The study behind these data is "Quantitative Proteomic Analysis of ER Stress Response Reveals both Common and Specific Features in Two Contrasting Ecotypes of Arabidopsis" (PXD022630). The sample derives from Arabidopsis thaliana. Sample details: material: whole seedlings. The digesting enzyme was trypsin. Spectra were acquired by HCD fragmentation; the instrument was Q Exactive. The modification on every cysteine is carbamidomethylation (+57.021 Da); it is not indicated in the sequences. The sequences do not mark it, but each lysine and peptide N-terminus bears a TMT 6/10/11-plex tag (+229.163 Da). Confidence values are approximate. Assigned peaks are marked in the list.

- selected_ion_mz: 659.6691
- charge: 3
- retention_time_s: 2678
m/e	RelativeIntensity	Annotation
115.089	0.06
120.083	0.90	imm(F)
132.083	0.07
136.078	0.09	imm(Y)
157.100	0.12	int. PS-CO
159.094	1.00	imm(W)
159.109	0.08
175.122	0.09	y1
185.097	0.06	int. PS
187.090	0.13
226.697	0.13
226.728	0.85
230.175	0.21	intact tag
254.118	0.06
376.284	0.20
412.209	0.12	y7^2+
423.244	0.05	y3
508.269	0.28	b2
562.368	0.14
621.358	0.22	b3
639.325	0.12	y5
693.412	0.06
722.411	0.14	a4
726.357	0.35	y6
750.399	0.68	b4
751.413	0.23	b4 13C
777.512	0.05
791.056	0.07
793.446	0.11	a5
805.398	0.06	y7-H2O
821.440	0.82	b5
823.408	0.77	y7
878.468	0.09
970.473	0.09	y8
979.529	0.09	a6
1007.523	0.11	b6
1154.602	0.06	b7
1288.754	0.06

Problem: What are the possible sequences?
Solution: YDLEAWFPSSETFR - 0.99